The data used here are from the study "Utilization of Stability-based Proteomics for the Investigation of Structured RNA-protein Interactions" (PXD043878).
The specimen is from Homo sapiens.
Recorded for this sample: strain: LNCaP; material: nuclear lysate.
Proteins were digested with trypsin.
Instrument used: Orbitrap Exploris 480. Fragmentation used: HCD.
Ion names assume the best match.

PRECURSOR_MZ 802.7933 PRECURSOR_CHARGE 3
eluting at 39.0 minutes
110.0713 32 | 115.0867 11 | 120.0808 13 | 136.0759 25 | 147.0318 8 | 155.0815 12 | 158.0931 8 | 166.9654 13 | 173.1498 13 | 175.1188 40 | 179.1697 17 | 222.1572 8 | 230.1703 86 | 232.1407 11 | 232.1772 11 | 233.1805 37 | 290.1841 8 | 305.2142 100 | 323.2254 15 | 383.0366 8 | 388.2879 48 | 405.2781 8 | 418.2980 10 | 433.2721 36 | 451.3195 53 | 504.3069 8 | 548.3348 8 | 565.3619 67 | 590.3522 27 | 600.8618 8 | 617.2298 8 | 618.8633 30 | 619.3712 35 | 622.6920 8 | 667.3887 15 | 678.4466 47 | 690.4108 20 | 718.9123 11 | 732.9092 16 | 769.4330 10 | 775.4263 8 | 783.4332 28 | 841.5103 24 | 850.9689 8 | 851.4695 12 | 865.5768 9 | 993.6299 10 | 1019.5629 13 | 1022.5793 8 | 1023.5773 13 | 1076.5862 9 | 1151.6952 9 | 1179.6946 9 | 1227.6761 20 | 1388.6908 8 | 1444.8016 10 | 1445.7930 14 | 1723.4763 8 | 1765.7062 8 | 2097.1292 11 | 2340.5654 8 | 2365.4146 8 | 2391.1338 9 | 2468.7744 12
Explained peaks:
451.32,y(1) +K(tmtpro)
565.36,y(2) +N
678.45,y(3) +L
841.51,y(4) +Y
1227.68,y(8)
433.27,b(1) +(tmtpro)-Q
865.58,b(2) +K(tmtpro)
993.63,b(3) +Q
1179.69,b(5) +GE
590.35,b(5)²⁺
618.86,b(6)²⁺ +G
667.39,b(7)²⁺ +P
732.91,b(8)²⁺ +M
783.43,b(9)²⁺ +T
548.33,y(2)-NH3
405.28,a(1)
1151.70,a(5)
136.08,immonium Y
305.21,cleaved tag
Top candidate: (tmtpro)-QK(tmtpro)QGEGPMTYLNK(tmtpro)
Conf.: near certain, 99%
Runners-up: none found
Theoretical neutral mass: 2405.3559 Da | Backbone bonds with an ion: 11 of 12 | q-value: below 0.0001 | Protein match: Grainyhead-like protein 2 homolog (GRHL2, Q6ISB3) | Residues: 260-272 | Observed mass: 2405.358 Da | Order not shown by the fragments: G4-E5